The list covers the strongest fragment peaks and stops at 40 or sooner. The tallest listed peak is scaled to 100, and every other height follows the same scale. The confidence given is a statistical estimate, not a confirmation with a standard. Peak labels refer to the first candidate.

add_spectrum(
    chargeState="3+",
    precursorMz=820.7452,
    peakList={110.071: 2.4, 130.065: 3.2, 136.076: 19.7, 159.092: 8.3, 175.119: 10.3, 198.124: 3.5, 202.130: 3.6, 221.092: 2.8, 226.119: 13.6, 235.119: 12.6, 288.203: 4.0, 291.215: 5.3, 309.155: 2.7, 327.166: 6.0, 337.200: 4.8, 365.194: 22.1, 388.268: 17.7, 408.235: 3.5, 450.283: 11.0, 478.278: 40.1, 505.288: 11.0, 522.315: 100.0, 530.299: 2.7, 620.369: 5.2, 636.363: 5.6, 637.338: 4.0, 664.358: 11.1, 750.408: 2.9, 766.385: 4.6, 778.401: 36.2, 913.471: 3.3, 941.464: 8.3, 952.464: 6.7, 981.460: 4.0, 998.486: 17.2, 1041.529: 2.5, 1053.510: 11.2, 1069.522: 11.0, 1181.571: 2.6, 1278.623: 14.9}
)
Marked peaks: imm(H) at 110.071, imm(Y) at 136.076, imm(W) at 159.092, y1 at 175.119, internal PQ-CO at 198.124, b1 at 202.130, internal YG at 221.092, internal PQ at 226.119, internal PH at 235.119, y2 at 288.203, internal PQT-H2O at 309.155, internal PQT at 327.166, a2 at 337.200, b2 at 365.194, y3-NH3 at 408.235, a3 at 450.283, b3 at 478.278, y4-NH3 at 505.288, y4 at 522.315, a4 at 636.363, y5 at 637.338, b4 at 664.358, a5 at 750.408, y6 at 766.385, b5 at 778.401, a6 at 913.471, b6 at 941.464, y7 at 952.464, b7-NH3 at 981.460, b7 at 998.486, a8 at 1041.529, y8 at 1053.510, b8 at 1069.522, y9 at 1181.571, y10 at 1278.623
Call: (+144.10)-GYIWNYGALPQTWEDPHLR - 0.99
Theoretical neutral mass: 2459.2144 Da
Share of listed intensity explained: 93%
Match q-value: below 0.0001
Source protein: Inorganic pyrophosphatase 2, mitochondrial (Ppa2, Q91VM9)
Location: 132-150
Organism: Mus musculus
Measured neutral mass: 2459.214 Da
Residues whose order the peaks leave open: P16-H17

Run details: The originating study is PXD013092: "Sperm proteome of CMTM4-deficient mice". The specimen is from Mus musculus. The sample: material: sperm; itraq mix: Cmtm4 knockout and wild type. Digestion: trypsin. The measurements were made on Q Exactive.